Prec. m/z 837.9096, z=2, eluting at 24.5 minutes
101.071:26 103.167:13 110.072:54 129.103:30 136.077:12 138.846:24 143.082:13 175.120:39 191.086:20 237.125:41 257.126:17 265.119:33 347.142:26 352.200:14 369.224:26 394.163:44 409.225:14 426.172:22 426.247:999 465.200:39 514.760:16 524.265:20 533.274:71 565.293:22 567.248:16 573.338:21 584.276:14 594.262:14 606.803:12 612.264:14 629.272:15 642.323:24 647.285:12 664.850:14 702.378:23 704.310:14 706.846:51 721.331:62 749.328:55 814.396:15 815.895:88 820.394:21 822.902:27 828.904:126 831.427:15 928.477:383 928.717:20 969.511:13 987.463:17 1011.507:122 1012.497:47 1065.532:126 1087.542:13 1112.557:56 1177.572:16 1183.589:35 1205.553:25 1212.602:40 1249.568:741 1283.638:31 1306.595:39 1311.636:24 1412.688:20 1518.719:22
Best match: SMQQATPSRFDGPPR 99%
Elemental formula: C70H111N23O23S; Precursor error: +6.1 ppm; Cleavages seen: 7 of 14; Measured neutral mass: 1673.805 Da
Interpreted peaks: 426.247 [y4]; 1249.568 [b11]; 828.904 [parent-18^2]; 1011.507 [y9-17]; 1112.557 [y10-17]; 175.120 [y1]; 1306.595 [b12]; 1183.589 [y11-17]; 101.071 [Q immonium]; 369.224 [y3]; 347.142 [b3]; 1311.636 [y12-17]; 565.293 [y10^2]; 191.086 [a2]; 987.463 [b9]; 257.126 [internal-QQ]; 514.760 [y9^2]; 629.272 [b6-18]; 352.200 [y3-17]; 664.850 [y12^2]; 409.225 [y4-17]; 647.285 [b6]

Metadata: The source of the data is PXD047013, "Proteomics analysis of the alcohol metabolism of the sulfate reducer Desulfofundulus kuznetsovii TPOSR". Biological source: Desulfofundulus sp. TPOSR. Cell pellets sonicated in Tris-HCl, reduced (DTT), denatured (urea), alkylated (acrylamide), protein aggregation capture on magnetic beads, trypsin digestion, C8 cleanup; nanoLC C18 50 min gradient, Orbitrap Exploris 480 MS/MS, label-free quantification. The enzyme used for digestion was trypsin. Peptides were fragmented with HCD and the spectra were recorded on Orbitrap Exploris 480.